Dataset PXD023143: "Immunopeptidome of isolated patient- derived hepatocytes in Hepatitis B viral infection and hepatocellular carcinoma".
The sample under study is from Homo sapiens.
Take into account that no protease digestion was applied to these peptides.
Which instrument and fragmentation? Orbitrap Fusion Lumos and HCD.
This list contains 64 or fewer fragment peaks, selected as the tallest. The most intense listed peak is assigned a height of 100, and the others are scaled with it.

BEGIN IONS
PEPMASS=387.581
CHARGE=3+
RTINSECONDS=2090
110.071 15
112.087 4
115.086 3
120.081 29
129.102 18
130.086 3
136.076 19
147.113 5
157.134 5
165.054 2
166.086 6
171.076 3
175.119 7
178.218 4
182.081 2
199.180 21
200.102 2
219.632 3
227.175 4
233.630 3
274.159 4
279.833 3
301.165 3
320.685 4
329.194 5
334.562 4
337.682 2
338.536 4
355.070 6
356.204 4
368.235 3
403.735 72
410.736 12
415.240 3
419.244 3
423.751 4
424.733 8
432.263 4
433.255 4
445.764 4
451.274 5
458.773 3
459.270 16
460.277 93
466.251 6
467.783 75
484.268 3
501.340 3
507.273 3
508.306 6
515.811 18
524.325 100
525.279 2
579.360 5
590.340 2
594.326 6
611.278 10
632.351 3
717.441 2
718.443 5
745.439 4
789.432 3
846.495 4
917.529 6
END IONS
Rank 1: ILAQRYLRK - very strong
Formula: C53H93N17O12
Share of listed intensity explained: 47%
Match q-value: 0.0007
Source protein: Serine/threonine-protein kinase 40 (STK40, Q8N2I9)
Location: 427-435
Organism: Homo sapiens
Measured neutral mass: 1159.721 Da
Stretches of unproven order: L7-R8
Fragment matches: {"147.113": "y1", "579.360": "y4", "368.235": "y5²⁺", "432.263": "y6²⁺", "467.783": "y7²⁺", "524.325": "y8²⁺", "227.175": "b2", "745.439": "b6", "129.102": "y1-H2O", "130.086": "y1-NH3", "718.443": "y5-NH3", "846.495": "y6-NH3", "423.751": "y6-NH3²⁺", "917.529": "y7-NH3", "459.270": "y7-NH3²⁺", "515.811": "y8-NH3²⁺", "199.180": "a2", "717.441": "a6", "200.102": "int AQ", "356.204": "int AQR", "433.255": "int RYL", "112.087": "Imm-R-NH3", "136.076": "Imm-Y"}